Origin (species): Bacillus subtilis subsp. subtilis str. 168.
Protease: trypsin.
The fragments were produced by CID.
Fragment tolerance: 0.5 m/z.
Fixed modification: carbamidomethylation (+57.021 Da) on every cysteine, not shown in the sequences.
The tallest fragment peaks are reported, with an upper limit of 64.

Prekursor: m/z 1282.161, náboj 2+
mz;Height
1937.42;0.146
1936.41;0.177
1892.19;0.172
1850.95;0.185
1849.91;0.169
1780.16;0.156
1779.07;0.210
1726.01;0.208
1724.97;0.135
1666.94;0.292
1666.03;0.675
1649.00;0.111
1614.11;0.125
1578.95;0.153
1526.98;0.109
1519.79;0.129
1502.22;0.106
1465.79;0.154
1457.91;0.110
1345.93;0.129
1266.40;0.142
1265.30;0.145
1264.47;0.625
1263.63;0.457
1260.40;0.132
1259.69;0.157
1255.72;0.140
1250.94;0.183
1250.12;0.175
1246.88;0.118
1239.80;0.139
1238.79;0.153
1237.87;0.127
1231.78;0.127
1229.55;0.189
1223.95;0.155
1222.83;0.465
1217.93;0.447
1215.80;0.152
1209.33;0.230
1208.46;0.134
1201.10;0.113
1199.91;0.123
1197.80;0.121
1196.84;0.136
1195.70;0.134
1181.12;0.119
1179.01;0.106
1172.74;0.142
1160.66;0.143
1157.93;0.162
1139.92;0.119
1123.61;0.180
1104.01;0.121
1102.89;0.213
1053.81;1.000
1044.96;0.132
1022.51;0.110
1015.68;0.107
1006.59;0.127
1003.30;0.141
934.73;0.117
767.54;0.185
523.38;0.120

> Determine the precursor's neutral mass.
Subtract 1.00728 from the m/z and multiply the result by 2: 2562.307 Da.

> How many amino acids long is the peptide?
Its length is 23 residues.

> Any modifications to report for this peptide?
No, there is none to report.

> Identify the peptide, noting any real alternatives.
EGVGDTLLISLQDVTREQLGYEK, very strong, 99%

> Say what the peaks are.
b8-18 at 767.54, y17^2+ at 1003.30, y18^2+ at 1053.81, y9 at 1123.61, y20^2+ at 1139.92, y22^2+ at 1217.93, y10 at 1222.83, y10 iso1 at 1223.95, y12 at 1465.79, y13 at 1578.95, y14-17 at 1649.00, y14 at 1666.03, y14 iso1 at 1666.94, y15 at 1779.07, y15 iso1 at 1780.16, y16 at 1892.19

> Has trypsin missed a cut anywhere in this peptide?
1 left uncut: after R16.

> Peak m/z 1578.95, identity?
m/z 1578.95 is due to y13, that is, the last 13 residues (LQDVTREQLGYEK), charge 1+.